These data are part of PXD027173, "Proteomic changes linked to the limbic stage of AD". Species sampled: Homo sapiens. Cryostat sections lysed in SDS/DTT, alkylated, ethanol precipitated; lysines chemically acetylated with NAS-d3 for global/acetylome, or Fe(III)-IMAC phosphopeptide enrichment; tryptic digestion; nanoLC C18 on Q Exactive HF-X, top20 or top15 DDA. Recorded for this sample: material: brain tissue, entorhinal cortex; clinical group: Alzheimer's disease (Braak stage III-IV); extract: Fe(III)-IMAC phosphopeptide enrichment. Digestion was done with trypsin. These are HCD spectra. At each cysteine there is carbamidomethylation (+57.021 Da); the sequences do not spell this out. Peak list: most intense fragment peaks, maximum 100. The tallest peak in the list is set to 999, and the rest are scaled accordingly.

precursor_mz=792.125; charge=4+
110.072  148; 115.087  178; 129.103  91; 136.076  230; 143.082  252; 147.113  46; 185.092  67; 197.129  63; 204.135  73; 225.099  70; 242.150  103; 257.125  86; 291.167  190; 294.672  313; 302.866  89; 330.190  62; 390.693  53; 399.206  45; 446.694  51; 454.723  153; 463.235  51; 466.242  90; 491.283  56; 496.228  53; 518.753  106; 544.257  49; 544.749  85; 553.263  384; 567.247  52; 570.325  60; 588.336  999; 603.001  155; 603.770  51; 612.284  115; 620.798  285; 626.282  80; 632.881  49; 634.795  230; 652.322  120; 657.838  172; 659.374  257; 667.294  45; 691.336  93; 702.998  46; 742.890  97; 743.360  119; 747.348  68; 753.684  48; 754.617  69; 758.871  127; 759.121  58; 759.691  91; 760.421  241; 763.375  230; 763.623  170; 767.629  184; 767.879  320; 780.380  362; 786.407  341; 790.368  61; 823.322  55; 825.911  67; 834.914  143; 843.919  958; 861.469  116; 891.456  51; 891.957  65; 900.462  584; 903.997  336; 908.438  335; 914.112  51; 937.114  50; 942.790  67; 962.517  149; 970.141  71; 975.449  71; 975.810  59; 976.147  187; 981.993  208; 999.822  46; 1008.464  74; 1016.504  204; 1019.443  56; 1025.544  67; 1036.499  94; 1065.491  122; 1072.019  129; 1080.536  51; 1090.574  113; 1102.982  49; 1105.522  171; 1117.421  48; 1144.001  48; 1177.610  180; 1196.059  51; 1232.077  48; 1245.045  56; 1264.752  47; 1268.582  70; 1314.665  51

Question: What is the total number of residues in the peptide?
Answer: Residue count: 30.

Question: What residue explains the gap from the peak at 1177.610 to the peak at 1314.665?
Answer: Observed 137.055, residue mass 137.059, matched to histidine (H).

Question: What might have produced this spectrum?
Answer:
1) AAVSHWQQQS(ph)YLDSGIHSGATTTAPSLSGK	99%

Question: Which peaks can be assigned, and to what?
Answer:
m/z 110.07: imm H
m/z 115.09: a2
m/z 129.10: y1-H2O
m/z 136.08: imm Y
m/z 143.08: b2
m/z 147.11: y1
m/z 185.09: PS internal
m/z 204.14: y2
m/z 225.10: SH internal
m/z 242.15: b3
m/z 257.13: QQ internal
m/z 291.17: y3
m/z 294.67: y6²⁺
m/z 330.19: y7²⁺
m/z 390.69: b7²⁺
m/z 454.72: b8²⁺
m/z 466.24: b5
m/z 491.28: y5
m/z 518.75: b9²⁺
m/z 553.26: b10-H3PO4²⁺
m/z 570.33: y6-H2O
m/z 588.34: y6
m/z 634.80: b11-H3PO4²⁺
m/z 652.32: b6
m/z 657.84: y14²⁺
m/z 659.37: y7
m/z 691.34: b12-H3PO4²⁺
m/z 742.89: y16²⁺
m/z 760.42: y8
m/z 767.63: parent-H3PO4⁴⁺
m/z 767.88: parent-H3PO4⁴⁺+i
m/z 780.38: b7
m/z 786.41: y17²⁺
m/z 834.91: y18-H2O²⁺
m/z 843.92: y18²⁺
m/z 861.47: y9
m/z 891.46: y19-H2O²⁺
m/z 891.96: y19-NH3²⁺
m/z 900.46: y19²⁺
m/z 908.44: b8
m/z 962.52: y10
m/z 975.45: y27³⁺
m/z 981.99: y20²⁺
m/z 1008.46: y28³⁺
m/z 1016.50: y21-H3PO4²⁺
m/z 1036.50: b9
m/z 1065.49: y21²⁺
m/z 1080.54: y22-H3PO4²⁺
m/z 1090.57: y12
m/z 1105.52: b10-H3PO4
m/z 1144.00: b21-H2O²⁺
m/z 1177.61: y13
m/z 1245.05: b23-H2O²⁺
m/z 1268.58: b11-H3PO4
m/z 1314.67: y14